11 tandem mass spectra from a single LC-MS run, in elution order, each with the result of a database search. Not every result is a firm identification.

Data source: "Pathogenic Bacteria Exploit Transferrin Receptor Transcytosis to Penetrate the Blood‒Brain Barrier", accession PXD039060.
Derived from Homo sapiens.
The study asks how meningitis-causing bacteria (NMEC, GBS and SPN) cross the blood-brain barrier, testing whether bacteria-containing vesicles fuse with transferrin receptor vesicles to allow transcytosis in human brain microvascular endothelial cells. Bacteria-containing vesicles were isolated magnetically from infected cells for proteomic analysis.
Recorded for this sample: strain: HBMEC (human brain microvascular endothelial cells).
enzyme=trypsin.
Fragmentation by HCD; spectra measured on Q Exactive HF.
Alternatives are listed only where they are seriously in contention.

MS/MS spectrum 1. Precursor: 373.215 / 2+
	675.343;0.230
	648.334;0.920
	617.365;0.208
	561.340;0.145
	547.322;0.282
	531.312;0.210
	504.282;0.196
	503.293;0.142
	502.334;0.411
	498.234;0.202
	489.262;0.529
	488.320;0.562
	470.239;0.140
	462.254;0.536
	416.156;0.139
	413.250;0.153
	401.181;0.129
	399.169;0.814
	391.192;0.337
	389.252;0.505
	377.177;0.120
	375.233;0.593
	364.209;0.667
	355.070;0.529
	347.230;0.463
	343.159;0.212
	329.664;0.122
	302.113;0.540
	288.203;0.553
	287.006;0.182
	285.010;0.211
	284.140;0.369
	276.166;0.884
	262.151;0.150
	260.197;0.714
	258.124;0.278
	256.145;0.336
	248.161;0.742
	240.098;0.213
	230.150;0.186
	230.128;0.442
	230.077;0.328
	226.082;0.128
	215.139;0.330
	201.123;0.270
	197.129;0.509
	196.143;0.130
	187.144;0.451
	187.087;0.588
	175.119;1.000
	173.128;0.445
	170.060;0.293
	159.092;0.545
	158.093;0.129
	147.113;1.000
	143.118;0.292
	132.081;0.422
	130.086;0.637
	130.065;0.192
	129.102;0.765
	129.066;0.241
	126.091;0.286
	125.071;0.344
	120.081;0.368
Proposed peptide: GAIESLR (fair, 65%); alternatively GALESLR (speculative, 5%)
Leucine and isoleucine cannot be told apart here.
Matched peaks, taking the likeliest candidate:
  175.119 y1 +R
  288.203 y2 +L
  375.233 y3 +S
  504.282 y4 +E
  617.365 y5 +I
  129.066 b2 +GA
  158.093 y1-NH3
  364.209 precursor-H2O++

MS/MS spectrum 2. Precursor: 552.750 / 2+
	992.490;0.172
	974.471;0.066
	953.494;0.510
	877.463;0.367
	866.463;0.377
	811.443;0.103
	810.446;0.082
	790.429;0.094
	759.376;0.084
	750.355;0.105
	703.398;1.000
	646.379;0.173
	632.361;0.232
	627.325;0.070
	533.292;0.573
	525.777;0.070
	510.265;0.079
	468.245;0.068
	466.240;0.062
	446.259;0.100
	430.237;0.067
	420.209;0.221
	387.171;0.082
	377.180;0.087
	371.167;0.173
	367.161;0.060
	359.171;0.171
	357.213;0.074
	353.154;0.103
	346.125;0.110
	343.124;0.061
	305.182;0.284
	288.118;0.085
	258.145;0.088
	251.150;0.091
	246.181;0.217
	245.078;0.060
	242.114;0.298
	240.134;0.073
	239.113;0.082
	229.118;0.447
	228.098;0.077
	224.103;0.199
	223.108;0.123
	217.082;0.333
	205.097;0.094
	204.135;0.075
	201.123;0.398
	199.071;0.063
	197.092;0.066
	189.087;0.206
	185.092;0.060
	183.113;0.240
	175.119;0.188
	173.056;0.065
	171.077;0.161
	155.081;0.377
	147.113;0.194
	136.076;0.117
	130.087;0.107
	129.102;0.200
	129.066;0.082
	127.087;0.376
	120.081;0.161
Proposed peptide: unidentified

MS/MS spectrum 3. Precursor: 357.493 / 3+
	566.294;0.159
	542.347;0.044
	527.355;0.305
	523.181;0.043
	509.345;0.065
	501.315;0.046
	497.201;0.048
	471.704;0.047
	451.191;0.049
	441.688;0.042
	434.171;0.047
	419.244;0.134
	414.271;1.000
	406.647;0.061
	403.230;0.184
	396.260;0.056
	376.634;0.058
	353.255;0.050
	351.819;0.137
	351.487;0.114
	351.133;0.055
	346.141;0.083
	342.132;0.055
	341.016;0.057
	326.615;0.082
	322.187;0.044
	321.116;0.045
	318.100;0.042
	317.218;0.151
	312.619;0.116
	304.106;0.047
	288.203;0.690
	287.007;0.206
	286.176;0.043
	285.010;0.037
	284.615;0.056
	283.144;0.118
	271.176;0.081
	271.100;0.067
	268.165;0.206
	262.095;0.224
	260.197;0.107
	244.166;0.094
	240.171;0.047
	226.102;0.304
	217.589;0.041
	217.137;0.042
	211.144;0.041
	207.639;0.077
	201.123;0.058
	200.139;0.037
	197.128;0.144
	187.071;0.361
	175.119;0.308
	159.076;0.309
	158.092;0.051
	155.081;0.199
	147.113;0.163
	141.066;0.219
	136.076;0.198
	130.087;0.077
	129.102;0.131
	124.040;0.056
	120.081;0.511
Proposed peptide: QLQDEMLR with a calcium ion in place of two protons (+37.947 Da); the site is not settled (good, 90%)
Matched peaks:
  175.119 y1 +R
  288.203 y2 +L
  419.244 y3 +M
  351.133 y5++ +D[+37.9469]E
  471.704 y7++ +LQ
  523.181 b4
  158.092 y1-NH3
  271.176 y2-NH3
  406.647 y6-NH3++
  351.487 precursor-H2O+++
  351.819 precursor-NH3+++

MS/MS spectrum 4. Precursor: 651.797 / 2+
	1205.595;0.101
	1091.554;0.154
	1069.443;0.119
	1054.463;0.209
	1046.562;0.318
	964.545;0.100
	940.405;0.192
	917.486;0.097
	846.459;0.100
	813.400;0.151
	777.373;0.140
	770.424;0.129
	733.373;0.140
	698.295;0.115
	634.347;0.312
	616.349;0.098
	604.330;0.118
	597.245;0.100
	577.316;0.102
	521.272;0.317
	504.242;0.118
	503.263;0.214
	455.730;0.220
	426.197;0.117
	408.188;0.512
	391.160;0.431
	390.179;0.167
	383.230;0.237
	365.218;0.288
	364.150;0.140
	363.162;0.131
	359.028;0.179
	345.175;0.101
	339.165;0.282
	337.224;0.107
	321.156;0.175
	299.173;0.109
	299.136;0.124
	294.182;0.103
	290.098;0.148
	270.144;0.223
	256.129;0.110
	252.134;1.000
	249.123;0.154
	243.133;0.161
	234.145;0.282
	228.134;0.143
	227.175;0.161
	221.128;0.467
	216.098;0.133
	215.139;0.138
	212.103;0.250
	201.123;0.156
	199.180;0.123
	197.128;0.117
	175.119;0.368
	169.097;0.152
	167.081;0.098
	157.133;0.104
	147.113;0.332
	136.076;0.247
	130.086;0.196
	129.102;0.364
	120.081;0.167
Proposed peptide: TFDQLTPDESK with a sodium ion in place of a proton (+21.982 Da); the site is not settled (good, 90%)
Matched peaks:
  147.113 y1 +K
  234.145 y2 +S
  597.245 y5 +PD[+21.9819]E
  698.295 y6 +T
  1054.463 y9 +DQL
  249.123 b2 +TF
  364.150 b3 +D
  940.405 b8
  1069.443 b9 +E
  129.102 y1-H2O
  130.086 y1-NH3
  345.175 y3-H2O
  221.128 a2
  391.160 internal-FDQ
  504.242 internal-FDQL
  120.081 imm(F)

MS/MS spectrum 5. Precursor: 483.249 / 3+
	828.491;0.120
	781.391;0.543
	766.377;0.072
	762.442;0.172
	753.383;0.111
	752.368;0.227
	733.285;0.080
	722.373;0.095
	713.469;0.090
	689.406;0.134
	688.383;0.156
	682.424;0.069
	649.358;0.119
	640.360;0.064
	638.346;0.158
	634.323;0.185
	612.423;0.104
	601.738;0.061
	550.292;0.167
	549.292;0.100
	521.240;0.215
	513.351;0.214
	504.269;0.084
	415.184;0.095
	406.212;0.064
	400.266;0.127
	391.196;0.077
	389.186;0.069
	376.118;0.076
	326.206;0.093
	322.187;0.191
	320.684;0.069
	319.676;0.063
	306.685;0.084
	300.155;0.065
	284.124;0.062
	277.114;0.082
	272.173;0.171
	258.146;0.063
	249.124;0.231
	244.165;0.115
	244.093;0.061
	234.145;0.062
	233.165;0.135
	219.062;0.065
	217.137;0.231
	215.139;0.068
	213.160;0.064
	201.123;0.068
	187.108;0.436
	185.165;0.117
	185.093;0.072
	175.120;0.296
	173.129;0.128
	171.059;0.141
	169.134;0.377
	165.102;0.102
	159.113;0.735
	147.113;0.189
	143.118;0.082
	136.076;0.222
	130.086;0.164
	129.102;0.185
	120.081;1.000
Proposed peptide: LMEDMDTVIKPR (good, 90%)
Matched peaks:
  175.120 y1 +R
  272.173 y2 +P
  400.266 y3 +K
  513.351 y4 +I
  612.423 y5 +V
  713.469 y6 +T
  828.491 y7 +D
  217.137 a2

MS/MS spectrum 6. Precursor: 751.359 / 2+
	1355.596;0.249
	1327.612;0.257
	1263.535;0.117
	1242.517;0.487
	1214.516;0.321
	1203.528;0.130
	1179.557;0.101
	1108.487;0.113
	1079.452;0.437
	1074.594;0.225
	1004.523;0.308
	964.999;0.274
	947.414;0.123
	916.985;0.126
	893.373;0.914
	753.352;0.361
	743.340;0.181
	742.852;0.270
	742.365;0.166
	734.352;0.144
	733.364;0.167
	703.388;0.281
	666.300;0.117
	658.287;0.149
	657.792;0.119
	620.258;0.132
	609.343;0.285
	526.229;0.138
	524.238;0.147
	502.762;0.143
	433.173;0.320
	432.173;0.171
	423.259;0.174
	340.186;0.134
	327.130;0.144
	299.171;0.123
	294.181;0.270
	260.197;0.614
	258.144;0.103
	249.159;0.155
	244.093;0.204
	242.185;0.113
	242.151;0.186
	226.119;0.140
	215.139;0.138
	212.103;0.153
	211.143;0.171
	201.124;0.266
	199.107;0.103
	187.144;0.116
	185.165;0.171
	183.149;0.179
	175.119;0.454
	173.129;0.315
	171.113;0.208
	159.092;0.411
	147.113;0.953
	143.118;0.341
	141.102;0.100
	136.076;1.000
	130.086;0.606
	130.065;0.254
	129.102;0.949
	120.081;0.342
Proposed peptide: GLQQQNSDWYLK plus a sodium ion in place of a proton (+21.982 Da), site not determined (good, 90%)
Matched peaks:
  147.113 y1 +K
  260.197 y2 +L
  423.259 y3 +Y
  609.343 y4 +W
  947.414 y7 +NSD[+21.9819]
  1203.528 y9 +QQ
  666.300 y10++ +Q
  171.113 b2 +GL
  299.171 b3 +Q
  893.373 b8
  1079.452 b9 +W
  1242.517 b10 +Y
  1355.596 b11 +L
  129.102 y1-H2O
  130.086 y1-NH3
  242.185 y2-H2O
  657.792 y10-NH3++
  143.118 a2
  1214.516 a10
  1327.612 a11
  242.151 internal-LQ
  136.076 imm(Y)
  159.092 imm(W)
  658.287 y10-NH3++ 13C

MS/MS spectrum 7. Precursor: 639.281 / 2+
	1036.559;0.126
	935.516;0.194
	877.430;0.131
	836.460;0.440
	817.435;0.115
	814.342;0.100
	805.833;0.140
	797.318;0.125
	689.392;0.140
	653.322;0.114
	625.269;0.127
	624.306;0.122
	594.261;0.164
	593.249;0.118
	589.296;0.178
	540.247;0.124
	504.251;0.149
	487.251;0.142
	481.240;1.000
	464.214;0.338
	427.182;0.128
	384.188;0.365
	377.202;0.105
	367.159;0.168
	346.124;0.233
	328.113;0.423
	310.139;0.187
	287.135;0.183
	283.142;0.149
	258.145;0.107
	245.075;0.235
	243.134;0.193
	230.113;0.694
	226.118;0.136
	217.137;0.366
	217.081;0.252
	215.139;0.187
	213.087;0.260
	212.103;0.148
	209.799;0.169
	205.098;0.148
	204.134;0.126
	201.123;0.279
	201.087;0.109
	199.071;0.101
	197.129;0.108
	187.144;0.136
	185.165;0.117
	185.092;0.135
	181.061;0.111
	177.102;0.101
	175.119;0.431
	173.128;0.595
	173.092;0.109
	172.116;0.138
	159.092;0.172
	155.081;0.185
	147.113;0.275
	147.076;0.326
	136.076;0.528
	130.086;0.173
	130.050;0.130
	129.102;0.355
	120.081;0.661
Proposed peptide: FGNSEFDPPGPN (good, 90%)
Matched peaks:
  230.113 y2 +PN
  287.135 y3 +G
  384.188 y4 +P
  481.240 y5 +P
  205.098 b2 +FG
  212.103 y2-H2O
  213.087 y2-NH3
  367.159 y4-NH3
  464.214 y5-NH3
  177.102 a2
  310.139 internal-DPP
  120.081 imm(F)

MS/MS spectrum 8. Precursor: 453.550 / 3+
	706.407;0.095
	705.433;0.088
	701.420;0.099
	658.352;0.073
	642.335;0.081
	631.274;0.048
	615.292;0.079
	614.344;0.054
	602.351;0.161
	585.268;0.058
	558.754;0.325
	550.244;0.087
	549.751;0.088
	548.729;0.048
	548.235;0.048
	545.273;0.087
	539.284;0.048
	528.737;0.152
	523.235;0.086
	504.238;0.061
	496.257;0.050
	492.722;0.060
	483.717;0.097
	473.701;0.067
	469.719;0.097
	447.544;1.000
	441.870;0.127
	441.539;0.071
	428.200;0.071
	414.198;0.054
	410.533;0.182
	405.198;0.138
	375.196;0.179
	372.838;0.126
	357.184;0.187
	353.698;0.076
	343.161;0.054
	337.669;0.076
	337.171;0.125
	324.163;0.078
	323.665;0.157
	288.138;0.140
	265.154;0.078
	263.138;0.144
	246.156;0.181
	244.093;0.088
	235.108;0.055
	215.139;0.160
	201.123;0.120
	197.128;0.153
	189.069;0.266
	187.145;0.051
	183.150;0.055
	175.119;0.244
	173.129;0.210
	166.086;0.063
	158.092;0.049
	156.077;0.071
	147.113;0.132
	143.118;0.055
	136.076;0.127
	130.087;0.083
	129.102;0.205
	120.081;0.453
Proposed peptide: ELAVQIYEEAR with a calcium ion in place of two protons (+37.947 Da) (unlocalised) (good, 90%)
Matched peaks:
  175.119 y1 +R
  246.156 y2 +A
  375.196 y3 +E
  473.701 y7++
  523.235 y8++ +V
  558.754 y9++ +A
  372.838 y9+++
  615.292 y10++ +L
  410.533 y10+++
  158.092 y1-NH3
  357.184 y3-H2O
  549.751 y9-H2O++
  550.244 y9-NH3++
  215.139 a2
  447.544 precursor-H2O+++
  136.076 imm(Y)

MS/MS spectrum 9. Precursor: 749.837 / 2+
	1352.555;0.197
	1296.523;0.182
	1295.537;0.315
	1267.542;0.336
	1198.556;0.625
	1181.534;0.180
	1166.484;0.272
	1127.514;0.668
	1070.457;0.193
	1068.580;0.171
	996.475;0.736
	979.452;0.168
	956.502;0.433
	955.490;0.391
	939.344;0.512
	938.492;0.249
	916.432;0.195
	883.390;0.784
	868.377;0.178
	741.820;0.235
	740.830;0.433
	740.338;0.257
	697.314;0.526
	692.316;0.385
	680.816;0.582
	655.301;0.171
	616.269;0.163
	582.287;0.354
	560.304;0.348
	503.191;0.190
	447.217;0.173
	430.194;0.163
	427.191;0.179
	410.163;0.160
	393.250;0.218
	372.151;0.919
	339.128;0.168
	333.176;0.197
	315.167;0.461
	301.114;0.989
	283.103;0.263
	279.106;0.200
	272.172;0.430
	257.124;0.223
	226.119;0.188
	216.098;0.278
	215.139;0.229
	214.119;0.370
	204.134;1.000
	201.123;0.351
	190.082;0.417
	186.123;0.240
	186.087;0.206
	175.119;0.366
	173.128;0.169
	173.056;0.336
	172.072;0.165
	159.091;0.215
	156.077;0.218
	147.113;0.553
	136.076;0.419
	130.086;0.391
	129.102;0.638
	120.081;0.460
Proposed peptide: DGQAMLWDLNEGK plus a sodium ion in place of a proton (+21.982 Da), site not determined (good, 90%)
Matched peaks:
  147.113 y1 +K
  204.134 y2 +G
  333.176 y3 +E
  447.217 y4 +N
  560.304 y5 +L
  697.314 y6 +D[+21.9819]
  883.390 y7 +W
  996.475 y8 +L
  1127.514 y9 +M
  1198.556 y10 +A
  692.316 y12++ +GQ
  173.056 b2 +DG
  301.114 b3 +Q
  372.151 b4 +A
  503.191 b5 +M
  616.269 b6 +L
  1166.484 b10
  1295.537 b11 +E
  1352.555 b12 +G
  129.102 y1-H2O
  130.086 y1-NH3
  186.123 y2-H2O
  315.167 y3-H2O
  430.194 y4-NH3
  979.452 y8-NH3
  1181.534 y10-NH3
  655.301 y11-NH3++
  283.103 b3-H2O
  1267.542 a11
  740.830 precursor-H2O++
  186.087 internal-GQ
  257.124 internal-GQA
  159.091 imm(W)

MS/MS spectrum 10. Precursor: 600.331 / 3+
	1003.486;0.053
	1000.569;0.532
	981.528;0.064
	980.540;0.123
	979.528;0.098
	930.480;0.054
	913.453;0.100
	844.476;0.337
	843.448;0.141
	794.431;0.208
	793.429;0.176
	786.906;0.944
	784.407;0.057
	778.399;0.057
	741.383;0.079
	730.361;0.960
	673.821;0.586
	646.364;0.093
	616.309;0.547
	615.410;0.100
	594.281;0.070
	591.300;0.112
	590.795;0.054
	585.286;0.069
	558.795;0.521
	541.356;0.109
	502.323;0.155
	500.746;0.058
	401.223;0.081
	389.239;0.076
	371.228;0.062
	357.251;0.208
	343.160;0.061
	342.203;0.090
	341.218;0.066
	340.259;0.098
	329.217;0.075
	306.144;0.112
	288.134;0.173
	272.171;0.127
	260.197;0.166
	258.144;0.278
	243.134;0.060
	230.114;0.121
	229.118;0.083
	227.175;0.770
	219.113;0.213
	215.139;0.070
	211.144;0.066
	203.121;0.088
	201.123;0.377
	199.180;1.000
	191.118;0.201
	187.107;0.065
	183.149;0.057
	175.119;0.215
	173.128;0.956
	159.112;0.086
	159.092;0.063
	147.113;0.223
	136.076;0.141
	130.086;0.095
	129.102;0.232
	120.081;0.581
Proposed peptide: LLILDDSVEMEIRPR (firm, 99%)
Matched peaks:
  175.119 y1 +R
  272.171 y2 +P
  541.356 y4 +IR
  401.223 y6++ +ME
  930.480 y7 +E
  558.795 y9++ +SV
  616.309 y10++ +D
  673.821 y11++ +D
  730.361 y12++ +L
  786.906 y13++ +I
  843.448 y14++ +L
  227.175 b2 +LL
  340.259 b3 +I
  784.407 y6-NH3
  913.453 y7-NH3
  778.399 y13-NH3++
  199.180 a2
  159.112 internal-SV-CO
  187.107 internal-SV
  201.123 internal-LD-CO
  215.139 internal-EI-CO
  229.118 internal-LD
  243.134 internal-EI
  342.203 internal-ILD

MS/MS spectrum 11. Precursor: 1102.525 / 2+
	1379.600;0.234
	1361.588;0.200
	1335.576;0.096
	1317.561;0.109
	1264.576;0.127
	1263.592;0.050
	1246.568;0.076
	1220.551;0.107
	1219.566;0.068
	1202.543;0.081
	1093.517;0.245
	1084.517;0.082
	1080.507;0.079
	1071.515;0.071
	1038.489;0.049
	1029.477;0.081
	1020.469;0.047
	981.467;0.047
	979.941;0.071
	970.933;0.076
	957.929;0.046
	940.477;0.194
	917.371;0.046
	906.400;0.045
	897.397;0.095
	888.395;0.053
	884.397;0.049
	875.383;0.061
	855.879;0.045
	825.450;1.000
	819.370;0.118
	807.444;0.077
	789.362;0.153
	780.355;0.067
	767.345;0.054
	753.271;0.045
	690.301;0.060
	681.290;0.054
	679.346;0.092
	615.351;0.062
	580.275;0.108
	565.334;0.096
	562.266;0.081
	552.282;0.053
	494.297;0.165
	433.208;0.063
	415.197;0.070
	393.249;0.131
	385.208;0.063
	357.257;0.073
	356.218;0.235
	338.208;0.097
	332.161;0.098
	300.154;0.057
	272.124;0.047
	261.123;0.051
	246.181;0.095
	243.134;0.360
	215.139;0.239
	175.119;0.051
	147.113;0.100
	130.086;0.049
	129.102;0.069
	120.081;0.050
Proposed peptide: EILVGDVGQTVDDPYATFVK with a calcium ion in place of two protons (+37.947 Da); the site is not settled (good, 90%)
Matched peaks:
  147.113 y1 +K
  246.181 y2 +V
  393.249 y3 +F
  494.297 y4 +T
  565.334 y5 +A
  825.450 y7 +PY
  940.477 y8 +D
  875.383 y16++
  981.467 y18++ +LV
  243.134 b2 +EI
  356.218 b3 +L
  1264.576 b12
  1379.600 b13 +D
  129.102 y1-H2O
  130.086 y1-NH3
  807.444 y7-H2O
  338.208 b3-H2O
  1246.568 b12-H2O
  1361.588 b13-H2O
  215.139 a2
  1093.517 precursor-H2O++
  261.123 internal-PY
  332.161 internal-PYA
  433.208 internal-PYAT
  580.275 internal-PYATF
  679.346 internal-PYATFV
  120.081 imm(F)